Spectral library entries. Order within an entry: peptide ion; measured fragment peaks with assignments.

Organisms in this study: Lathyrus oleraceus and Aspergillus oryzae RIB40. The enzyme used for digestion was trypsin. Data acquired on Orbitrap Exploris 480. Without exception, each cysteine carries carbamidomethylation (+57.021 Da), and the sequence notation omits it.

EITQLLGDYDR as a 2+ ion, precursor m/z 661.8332
(738.352 100) <y6>
(179.049 93)
(625.258 76) <y5>
(215.140 73) <a2>
(851.432 68) <y7>
(644.275 63)
(230.114 50) <internal TQ>
(617.290 44)
(633.289 39)
(1080.537 38) <y9>
(454.230 32) <b4-H2O>
(616.264 31)
(453.211 31) <y3>
(326.174 30) <b3-H2O>
(559.242 30)
(588.267 29)
(645.288 28)
(130.087 27)
(979.480 27) <y8>
(133.043 24)
(175.120 23) <y1>
(542.246 23)
(1044.190 21)
(292.656 20)
Match confidence: very high, 99%

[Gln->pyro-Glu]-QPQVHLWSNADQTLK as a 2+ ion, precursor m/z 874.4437
(573.279 100) <b5>
(1062.522 84) <y9>
(686.363 72) <b6>
(337.150 56) <b3>
(1175.613 54) <y10>
(906.439 53)
(872.437 39) <b7>
(147.113 37) <y1>
(1176.600 37)
(656.842 36) <y11²⁺>
(1312.670 34) <y11>
(865.931 32) <prec-NH3²⁺>
(1259.585 29) <b11>
(657.334 29)
(1094.513 29)
(545.288 28)
(993.466 28)
(260.196 27) <y2>
(300.130 27)
(489.302 25) <y4>
(129.102 24) <y1-H2O>
(1144.559 23) <b10>
(865.426 22) <prec-H2O²⁺>
(243.108 20)
(361.244 20) <y3>
(453.720 19)
(658.362 18) <a6>
(130.086 18) <y1-NH3>
(172.071 17)
(136.076 16)
(1387.635 16) <b12>
(735.844 15) <b13-H2O²⁺>
(326.170 15)
(436.218 15) <b4>
(229.093 15)
(408.223 14) <a4>
(251.151 14) <internal HL>
(959.461 13) <b8>
(1488.678 12) <b13>
(744.846 12) <b13²⁺>
Match confidence: very high, 99%